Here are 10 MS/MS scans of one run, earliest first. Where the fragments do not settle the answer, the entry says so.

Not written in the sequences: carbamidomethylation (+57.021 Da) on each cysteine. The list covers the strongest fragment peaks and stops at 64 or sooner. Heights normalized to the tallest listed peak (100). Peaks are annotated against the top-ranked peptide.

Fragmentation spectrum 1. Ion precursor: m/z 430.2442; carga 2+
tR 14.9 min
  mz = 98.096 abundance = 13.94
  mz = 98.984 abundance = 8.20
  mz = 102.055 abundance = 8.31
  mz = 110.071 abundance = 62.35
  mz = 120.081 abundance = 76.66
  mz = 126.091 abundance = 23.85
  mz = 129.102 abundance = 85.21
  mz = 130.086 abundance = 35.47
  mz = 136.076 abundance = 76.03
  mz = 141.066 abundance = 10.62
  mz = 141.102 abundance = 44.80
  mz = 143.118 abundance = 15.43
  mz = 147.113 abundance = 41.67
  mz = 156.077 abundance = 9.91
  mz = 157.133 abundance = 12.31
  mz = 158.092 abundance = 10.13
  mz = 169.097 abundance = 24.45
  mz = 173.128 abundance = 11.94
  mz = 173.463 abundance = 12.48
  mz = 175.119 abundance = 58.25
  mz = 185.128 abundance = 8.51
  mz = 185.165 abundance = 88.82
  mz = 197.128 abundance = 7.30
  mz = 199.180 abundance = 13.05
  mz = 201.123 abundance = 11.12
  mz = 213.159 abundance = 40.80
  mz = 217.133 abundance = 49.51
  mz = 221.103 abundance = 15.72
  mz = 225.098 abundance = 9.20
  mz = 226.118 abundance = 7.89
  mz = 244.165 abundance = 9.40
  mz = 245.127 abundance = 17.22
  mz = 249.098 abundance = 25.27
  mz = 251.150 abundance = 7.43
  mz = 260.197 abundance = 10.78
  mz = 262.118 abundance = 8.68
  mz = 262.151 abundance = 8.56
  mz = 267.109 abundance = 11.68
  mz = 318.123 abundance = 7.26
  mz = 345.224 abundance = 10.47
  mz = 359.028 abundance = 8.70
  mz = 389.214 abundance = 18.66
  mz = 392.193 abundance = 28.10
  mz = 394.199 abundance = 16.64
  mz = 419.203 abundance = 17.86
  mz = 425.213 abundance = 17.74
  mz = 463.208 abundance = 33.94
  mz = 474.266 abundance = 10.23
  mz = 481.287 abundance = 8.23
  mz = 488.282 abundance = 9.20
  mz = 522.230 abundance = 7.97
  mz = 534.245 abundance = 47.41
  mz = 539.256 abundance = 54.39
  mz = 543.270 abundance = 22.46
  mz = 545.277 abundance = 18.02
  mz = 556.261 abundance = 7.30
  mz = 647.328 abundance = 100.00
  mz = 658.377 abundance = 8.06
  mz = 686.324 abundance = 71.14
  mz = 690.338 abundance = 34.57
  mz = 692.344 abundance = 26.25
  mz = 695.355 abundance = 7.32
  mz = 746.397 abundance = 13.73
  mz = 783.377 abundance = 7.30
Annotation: 175.119 = y1, 463.208 = y4, 534.245 = y5, 647.328 = y6, 746.397 = y7, 213.159 = b2, 158.092 = y1-NH3, 318.123 = y2-NH3, 185.165 = a2
Best candidate: IVLAGACR
Probability: 0.99

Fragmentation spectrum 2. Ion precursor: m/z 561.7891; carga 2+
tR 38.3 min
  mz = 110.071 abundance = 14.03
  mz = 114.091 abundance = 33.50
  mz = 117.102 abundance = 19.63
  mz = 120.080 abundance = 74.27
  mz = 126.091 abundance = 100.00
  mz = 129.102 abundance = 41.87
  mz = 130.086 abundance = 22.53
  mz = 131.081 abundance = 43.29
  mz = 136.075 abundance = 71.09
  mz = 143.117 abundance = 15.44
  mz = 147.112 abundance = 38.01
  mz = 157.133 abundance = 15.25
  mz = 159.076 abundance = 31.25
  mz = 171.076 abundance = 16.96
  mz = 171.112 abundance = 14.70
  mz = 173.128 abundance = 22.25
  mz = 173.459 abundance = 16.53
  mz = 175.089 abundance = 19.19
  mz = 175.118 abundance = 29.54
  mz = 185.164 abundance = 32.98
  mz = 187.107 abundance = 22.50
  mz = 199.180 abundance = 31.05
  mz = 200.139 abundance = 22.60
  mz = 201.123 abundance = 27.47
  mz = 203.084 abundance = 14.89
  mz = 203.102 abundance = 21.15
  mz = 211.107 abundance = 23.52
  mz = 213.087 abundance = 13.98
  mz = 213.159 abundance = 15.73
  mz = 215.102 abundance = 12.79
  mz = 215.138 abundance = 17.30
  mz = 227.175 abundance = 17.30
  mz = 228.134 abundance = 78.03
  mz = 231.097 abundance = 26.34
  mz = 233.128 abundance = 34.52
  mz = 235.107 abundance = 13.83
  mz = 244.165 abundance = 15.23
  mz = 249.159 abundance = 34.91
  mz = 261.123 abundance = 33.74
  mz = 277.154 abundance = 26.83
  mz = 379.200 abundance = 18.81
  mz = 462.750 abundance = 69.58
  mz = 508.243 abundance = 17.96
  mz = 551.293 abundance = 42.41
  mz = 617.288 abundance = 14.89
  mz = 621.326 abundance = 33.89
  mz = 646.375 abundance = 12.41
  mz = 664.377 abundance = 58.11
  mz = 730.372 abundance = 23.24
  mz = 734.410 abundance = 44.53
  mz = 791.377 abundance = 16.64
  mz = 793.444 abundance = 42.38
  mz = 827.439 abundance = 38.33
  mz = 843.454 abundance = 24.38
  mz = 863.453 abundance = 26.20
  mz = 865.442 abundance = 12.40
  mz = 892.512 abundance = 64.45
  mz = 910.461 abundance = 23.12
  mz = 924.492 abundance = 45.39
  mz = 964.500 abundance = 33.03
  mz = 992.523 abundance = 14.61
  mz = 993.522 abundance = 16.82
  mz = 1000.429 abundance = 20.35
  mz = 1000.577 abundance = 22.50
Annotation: 147.112 = y1, 379.200 = y3, 508.243 = y4, 621.326 = y5, 734.410 = y6, 863.453 = y7, 964.500 = y8, 159.076 = b2, 129.102 = y1-H2O, 130.086 = y1-NH3, 261.123 = y2-NH3, 131.081 = a2
Best candidate: SATELLETMK
Probability: 0.99

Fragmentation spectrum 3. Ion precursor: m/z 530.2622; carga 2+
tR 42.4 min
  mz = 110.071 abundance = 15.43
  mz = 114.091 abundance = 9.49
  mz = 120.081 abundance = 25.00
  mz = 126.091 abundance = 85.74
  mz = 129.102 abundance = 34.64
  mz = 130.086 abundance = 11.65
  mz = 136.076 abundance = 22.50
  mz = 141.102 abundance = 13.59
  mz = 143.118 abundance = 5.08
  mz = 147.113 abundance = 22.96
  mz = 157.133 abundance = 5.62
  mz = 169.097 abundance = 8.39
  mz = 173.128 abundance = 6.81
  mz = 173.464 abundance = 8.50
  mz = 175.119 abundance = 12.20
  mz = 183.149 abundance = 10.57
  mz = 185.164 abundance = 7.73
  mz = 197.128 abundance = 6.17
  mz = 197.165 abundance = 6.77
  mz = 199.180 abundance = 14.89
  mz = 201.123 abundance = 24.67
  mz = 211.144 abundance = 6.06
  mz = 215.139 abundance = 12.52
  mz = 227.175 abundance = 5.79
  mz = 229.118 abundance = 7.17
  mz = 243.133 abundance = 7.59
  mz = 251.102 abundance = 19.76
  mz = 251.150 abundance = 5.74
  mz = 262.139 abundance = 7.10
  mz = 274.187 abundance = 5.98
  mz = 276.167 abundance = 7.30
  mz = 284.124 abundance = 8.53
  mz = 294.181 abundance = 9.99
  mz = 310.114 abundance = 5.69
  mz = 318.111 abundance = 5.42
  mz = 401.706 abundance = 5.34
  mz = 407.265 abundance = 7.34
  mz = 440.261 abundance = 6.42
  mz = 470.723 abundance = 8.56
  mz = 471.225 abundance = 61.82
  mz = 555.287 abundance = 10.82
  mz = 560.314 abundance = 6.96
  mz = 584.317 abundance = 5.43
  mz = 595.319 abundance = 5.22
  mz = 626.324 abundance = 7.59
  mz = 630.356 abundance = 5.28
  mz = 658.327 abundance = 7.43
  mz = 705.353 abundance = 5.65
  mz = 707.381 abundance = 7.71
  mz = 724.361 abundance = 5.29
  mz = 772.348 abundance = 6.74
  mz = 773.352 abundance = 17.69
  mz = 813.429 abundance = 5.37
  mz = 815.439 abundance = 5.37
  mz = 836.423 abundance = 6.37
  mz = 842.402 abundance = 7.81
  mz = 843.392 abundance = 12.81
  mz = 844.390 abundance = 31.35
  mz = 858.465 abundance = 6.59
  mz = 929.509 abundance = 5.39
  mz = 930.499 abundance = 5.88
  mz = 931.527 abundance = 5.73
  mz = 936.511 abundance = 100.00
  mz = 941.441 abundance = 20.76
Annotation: 147.113 = y1, 294.181 = y2, 407.265 = y3, 129.102 = y1-H2O, 130.086 = y1-NH3, 120.081 = imm F, 136.076 = imm Y
Best candidate: M[+15.9949]NDYILFK
Probability: 0.75
Runners-up: M[+15.9949]NDYIIFK (0.15)
These differ only by I and L, which have the same mass.

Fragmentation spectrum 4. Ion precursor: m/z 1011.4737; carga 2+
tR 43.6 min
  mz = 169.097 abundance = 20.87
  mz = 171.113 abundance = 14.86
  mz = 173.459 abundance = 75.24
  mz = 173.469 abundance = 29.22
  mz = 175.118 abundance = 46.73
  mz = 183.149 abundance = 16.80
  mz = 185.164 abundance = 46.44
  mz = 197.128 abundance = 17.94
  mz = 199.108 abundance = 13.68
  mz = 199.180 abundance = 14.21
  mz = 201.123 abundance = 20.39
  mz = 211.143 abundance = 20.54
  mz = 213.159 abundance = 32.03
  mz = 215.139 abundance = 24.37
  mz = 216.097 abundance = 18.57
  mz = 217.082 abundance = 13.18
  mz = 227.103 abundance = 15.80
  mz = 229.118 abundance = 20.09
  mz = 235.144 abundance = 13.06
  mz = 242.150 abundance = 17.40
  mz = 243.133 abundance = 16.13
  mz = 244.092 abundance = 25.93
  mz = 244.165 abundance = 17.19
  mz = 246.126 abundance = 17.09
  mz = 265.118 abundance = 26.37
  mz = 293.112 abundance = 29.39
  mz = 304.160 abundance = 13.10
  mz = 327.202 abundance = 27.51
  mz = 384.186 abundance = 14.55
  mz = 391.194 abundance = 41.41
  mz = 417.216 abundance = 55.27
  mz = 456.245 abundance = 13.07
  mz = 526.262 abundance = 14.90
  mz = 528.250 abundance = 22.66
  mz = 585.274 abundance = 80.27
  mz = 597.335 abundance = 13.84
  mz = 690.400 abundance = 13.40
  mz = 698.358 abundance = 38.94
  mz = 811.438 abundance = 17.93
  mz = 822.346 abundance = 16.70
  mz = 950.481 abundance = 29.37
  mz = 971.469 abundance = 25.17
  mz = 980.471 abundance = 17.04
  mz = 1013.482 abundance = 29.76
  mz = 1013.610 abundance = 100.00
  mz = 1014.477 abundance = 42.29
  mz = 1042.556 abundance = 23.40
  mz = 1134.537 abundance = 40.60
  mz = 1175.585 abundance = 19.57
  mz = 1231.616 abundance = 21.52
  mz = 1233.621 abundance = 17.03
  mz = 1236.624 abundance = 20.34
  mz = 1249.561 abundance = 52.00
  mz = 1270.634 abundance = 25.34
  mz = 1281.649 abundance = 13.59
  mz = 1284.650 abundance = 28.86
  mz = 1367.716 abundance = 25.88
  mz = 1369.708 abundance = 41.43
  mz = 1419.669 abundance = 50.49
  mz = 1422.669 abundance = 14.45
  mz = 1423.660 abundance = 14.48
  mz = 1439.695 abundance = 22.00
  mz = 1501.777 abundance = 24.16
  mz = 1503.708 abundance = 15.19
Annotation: 175.118 = y1, 304.160 = y2, 391.194 = y3, 528.250 = y4, 585.274 = y5, 698.358 = y6, 811.438 = y7, 971.469 = y8, 1134.537 = y9, 1249.561 = y10, 1419.669 = y12, 213.159 = b2, 327.202 = b3, 456.245 = b4, 185.164 = a2
Best candidate: VLNEM[+15.9949]GIDYCIIGHSER
Probability: 0.99

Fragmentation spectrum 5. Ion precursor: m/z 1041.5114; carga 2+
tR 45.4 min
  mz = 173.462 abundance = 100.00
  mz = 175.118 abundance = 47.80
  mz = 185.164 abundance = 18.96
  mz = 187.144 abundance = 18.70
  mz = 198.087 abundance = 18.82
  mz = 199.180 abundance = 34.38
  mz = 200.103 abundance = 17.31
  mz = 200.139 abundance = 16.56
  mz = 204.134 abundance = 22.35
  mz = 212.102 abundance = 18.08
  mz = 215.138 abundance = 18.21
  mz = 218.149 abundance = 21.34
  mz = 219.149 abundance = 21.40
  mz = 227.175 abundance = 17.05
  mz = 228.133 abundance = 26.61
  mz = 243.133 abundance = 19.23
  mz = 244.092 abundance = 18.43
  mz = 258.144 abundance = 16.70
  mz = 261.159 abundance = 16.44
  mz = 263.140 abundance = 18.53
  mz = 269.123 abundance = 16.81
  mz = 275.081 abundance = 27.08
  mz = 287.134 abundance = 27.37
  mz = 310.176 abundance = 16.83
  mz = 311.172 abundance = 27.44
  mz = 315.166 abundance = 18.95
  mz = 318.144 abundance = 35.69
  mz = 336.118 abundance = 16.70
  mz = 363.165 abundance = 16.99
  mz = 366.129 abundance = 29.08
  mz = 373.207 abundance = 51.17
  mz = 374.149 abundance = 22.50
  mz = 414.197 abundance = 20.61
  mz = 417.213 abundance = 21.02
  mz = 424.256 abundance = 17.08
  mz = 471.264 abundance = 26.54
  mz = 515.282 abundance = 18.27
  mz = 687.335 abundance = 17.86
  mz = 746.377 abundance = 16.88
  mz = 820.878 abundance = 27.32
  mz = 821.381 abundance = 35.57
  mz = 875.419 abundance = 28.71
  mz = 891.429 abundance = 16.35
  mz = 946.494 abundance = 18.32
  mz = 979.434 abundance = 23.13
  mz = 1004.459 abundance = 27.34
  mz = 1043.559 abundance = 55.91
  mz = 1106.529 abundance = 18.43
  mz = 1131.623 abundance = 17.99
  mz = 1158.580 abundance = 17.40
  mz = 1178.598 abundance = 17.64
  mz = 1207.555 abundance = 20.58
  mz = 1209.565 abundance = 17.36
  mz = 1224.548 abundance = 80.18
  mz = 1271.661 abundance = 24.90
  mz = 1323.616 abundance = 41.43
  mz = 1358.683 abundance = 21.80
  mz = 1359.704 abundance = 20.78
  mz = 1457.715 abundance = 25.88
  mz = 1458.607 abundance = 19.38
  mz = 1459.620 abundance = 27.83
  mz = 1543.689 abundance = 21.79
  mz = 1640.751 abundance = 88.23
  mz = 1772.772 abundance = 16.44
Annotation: 175.118 = y1, 746.377 = y7, 875.419 = y8, 1004.459 = y9, 1224.548 = y11, 1323.616 = y12, 1543.689 = y14, 1640.751 = y15, 820.878 = y15++, 227.175 = b2, 287.134 = y2-NH3, 424.256 = b5-H2O, 199.180 = a2, 244.092 = EGG internal, 258.144 = IGS internal, 318.144 = PGY internal, 417.213 = PGYV internal, 821.381 = y15++ isotope
Best candidate: LIGSAPGYVGYEEGGQLSER
Probability: 0.90

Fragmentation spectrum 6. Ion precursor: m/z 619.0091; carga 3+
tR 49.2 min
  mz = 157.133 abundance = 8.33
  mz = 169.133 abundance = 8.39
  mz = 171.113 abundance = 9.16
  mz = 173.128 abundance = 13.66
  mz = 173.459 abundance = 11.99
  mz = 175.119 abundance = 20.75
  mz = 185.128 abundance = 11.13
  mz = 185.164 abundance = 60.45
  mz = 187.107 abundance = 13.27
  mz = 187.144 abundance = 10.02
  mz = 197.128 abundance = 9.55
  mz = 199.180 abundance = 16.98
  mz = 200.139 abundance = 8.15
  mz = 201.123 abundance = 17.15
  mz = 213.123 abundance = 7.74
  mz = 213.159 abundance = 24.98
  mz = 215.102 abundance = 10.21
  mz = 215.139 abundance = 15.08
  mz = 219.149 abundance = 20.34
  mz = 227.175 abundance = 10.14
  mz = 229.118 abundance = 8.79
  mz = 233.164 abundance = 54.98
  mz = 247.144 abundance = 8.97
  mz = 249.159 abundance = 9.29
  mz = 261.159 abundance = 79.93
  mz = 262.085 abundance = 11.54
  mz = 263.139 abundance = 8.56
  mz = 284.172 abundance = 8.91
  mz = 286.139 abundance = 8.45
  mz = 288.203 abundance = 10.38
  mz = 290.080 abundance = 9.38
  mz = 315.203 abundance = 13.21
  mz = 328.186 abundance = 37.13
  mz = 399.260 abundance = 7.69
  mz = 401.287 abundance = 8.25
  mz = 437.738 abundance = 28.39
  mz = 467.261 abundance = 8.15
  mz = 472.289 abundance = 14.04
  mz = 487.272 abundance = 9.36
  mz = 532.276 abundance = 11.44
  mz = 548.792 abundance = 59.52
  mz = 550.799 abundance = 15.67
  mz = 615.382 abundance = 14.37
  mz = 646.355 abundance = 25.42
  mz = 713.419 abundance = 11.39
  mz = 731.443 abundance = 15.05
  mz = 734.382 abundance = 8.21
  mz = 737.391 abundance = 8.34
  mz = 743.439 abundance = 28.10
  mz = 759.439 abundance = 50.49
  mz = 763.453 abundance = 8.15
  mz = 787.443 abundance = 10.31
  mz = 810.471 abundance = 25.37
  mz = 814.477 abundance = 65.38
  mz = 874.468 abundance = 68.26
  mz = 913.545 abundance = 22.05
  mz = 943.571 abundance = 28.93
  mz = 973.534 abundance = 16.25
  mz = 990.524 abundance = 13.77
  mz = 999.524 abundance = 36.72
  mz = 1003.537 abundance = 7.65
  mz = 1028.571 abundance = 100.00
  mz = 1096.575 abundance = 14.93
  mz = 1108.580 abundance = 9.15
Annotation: 284.172 = y2, 787.443 = y7, 999.524 = y9, 1096.575 = y10, 548.792 = y10++, 646.355 = b6, 759.439 = b7, 213.123 = b4-NH3++, 315.203 = a3, 731.443 = a7
Best candidate: KVDVGFLPPDGYVLAHK
Probability: 0.90

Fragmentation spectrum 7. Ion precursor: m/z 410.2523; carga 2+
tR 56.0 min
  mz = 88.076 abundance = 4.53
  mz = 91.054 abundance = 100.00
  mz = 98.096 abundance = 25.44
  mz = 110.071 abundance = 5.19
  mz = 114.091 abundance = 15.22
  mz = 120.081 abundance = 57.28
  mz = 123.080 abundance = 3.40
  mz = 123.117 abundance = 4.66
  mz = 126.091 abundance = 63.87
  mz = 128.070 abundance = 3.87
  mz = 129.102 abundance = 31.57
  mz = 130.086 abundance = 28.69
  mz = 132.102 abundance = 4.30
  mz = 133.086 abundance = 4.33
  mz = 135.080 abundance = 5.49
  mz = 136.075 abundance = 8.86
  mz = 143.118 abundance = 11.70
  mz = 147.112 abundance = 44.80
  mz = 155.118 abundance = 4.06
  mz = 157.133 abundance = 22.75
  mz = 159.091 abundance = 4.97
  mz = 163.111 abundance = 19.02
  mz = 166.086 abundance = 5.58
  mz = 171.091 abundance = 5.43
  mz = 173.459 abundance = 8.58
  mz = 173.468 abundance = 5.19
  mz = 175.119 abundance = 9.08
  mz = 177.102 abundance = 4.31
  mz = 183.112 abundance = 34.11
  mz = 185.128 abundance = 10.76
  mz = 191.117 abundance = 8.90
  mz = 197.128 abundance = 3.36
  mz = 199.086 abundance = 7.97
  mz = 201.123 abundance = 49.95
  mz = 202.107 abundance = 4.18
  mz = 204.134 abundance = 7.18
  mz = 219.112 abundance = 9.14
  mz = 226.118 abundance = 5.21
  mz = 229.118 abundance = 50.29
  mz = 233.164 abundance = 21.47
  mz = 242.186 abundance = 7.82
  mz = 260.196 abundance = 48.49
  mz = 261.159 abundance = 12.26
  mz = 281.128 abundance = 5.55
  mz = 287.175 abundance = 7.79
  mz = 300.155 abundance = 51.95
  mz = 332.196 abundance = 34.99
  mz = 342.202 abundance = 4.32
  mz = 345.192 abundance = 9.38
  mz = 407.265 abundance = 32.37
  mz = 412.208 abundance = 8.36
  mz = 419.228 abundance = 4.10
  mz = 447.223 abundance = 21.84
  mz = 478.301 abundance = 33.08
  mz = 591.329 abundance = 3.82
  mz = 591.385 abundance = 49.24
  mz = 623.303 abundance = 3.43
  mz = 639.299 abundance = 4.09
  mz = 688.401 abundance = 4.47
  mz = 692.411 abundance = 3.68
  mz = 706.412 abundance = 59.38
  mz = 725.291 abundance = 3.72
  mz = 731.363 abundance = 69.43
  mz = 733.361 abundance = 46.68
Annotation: 147.112 = y1, 260.196 = y2, 407.265 = y3, 478.301 = y4, 591.385 = y5, 706.412 = y6, 229.118 = b2, 342.202 = b3, 129.102 = y1-H2O, 130.086 = y1-NH3, 242.186 = y2-H2O, 688.401 = y6-H2O, 201.123 = a2, 300.155 = DIA internal, 332.196 = IAF internal, 447.223 = DIAF internal, 120.081 = imm F
Best candidate: LDIAFIK
Probability: 0.99

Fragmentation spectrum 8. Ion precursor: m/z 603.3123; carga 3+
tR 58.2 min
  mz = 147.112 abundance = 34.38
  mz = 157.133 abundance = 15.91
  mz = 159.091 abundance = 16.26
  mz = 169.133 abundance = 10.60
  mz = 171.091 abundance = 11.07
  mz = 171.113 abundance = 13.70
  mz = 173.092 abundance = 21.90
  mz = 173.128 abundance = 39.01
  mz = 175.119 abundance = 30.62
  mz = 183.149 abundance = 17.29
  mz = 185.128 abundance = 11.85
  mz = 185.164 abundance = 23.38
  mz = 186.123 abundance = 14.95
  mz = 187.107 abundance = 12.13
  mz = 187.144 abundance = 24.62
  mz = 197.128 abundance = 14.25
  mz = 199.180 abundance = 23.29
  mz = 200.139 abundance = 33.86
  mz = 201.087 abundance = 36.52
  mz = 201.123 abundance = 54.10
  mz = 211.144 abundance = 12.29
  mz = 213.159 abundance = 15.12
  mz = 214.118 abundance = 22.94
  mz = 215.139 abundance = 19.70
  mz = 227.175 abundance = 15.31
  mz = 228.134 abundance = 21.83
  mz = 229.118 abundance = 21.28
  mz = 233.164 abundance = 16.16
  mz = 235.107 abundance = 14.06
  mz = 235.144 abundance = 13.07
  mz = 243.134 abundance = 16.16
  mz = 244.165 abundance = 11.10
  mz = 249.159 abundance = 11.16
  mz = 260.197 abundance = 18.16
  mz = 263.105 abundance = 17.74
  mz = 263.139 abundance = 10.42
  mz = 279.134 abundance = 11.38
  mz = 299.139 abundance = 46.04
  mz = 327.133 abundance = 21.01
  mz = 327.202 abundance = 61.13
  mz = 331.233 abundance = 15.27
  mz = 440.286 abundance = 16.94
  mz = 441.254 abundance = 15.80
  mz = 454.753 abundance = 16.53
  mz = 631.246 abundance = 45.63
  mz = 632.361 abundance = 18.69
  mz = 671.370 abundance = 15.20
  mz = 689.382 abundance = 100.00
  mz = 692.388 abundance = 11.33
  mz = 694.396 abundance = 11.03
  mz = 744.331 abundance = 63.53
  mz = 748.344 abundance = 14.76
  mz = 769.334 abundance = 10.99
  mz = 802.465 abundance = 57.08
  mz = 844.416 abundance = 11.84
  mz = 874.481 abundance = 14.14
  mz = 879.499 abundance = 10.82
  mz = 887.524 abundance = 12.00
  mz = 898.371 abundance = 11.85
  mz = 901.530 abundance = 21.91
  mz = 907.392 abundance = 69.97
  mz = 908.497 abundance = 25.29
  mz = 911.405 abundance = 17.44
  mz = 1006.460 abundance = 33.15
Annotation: 147.112 = y1, 260.197 = y2, 331.233 = y3, 632.361 = y6, 689.382 = y7, 802.465 = y8, 901.530 = y9, 631.246 = b5, 744.331 = b6, 907.392 = b7, 1006.460 = b8, 671.370 = y7-H2O
Best candidate: SHENYLYVLGTAEALK
Probability: 0.99

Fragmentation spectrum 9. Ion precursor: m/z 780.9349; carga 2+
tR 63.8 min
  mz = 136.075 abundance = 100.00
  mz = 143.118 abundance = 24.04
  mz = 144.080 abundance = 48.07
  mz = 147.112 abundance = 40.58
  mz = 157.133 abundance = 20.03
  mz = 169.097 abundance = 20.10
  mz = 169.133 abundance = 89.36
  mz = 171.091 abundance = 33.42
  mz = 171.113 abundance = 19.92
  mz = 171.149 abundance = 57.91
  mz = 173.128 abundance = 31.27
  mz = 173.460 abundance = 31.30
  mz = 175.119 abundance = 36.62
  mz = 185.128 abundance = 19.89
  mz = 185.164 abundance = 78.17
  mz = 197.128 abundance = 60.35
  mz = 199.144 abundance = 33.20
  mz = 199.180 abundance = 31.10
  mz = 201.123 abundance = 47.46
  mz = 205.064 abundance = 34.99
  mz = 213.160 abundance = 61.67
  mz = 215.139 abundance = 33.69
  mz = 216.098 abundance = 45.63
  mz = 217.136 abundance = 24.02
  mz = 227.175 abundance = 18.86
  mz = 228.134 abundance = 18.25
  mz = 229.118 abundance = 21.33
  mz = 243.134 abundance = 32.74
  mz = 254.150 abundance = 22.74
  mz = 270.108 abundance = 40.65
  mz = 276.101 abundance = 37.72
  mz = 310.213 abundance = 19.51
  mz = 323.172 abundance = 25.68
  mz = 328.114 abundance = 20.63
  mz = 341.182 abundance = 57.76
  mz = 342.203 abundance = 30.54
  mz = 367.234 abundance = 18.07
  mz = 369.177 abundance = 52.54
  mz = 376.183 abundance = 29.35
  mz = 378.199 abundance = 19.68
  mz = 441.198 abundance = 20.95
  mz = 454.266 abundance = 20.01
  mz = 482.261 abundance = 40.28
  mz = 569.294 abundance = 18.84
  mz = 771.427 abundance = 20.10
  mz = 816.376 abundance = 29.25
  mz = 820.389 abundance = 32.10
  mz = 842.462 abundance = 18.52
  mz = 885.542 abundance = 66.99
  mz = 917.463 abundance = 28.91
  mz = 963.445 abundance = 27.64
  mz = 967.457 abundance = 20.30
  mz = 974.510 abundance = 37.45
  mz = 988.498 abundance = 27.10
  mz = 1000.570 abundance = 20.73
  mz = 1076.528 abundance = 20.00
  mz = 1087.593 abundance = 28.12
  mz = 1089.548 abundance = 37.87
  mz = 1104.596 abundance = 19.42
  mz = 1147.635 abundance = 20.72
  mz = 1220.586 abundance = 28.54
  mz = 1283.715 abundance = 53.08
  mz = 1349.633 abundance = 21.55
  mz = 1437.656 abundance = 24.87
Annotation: 147.112 = y1, 378.199 = y4, 885.542 = y9, 1000.570 = y10, 1147.635 = y11, 199.144 = b2, 171.149 = a2
Best candidate: VVSQFDPAIILSGSK
Probability: 0.90

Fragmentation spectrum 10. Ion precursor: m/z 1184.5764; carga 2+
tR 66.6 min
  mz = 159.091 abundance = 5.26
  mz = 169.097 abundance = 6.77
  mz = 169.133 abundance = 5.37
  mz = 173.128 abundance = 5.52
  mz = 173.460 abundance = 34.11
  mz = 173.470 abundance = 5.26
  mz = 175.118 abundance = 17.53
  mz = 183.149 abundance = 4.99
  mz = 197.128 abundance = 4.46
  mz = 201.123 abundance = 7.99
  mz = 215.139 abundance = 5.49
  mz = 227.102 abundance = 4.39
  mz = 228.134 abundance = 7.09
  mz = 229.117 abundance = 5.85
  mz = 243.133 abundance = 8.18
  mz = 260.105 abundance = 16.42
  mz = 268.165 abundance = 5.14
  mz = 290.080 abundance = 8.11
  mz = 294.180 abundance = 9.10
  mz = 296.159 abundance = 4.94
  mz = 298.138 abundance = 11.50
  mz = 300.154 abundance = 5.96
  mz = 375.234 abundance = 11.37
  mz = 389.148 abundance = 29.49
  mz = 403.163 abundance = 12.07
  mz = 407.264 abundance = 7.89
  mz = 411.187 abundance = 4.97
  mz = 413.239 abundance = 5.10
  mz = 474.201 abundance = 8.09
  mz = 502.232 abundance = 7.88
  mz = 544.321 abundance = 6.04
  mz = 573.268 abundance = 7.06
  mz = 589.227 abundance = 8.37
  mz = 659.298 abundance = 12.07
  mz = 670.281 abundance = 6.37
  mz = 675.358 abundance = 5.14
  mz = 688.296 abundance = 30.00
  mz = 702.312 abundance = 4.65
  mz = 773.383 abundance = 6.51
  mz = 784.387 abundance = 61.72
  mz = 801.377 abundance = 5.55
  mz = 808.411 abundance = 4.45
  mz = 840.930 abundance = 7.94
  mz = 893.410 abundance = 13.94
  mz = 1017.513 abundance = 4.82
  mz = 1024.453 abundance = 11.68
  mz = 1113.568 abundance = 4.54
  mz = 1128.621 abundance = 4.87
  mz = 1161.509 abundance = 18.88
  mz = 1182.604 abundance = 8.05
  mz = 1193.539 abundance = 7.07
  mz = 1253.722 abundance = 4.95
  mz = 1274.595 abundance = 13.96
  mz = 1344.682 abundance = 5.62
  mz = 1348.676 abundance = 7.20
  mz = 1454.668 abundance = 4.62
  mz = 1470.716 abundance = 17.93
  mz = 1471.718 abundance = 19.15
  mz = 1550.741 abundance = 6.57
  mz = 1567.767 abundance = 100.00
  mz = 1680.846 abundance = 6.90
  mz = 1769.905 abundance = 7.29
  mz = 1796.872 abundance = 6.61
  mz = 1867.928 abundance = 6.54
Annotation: 175.118 = y1, 375.234 = y3, 893.410 = y8, 1024.453 = y9, 1161.509 = y10, 1274.595 = y11, 1470.716 = y13, 1567.767 = y14, 784.387 = y14++, 1680.846 = y15, 840.930 = y15++, 260.105 = b2, 389.148 = b3, 502.232 = b4, 573.268 = b5, 688.296 = b6, 801.377 = b7, 1344.682 = b12, 1550.741 = y14-NH3, 670.281 = b6-H2O, 773.383 = a7, 169.133 = PV-CO internal, 173.128 = IS-CO internal, 197.128 = PV internal, 201.123 = IS internal, 215.139 = EL-CO internal, 229.117 = DI internal, 243.133 = EL internal, 290.080 = CE internal, 294.180 = PPV internal, 300.154 = LAD internal, 403.163 = CEL internal, 407.264 = IPPV internal, 413.239 = LADI internal, 474.201 = CELA internal, 544.321 = PPVLH internal, 675.358 = PPVLHM internal, 1471.718 = y13 isotope
Best candidate: VCELADIPPVLHMGSCVDISR
Probability: 0.99

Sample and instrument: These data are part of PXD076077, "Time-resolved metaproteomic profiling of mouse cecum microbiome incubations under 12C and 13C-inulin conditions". Digestion was done with trypsin. Tandem mass spectra were obtained on Orbitrap Fusion by means of HCD fragmentation.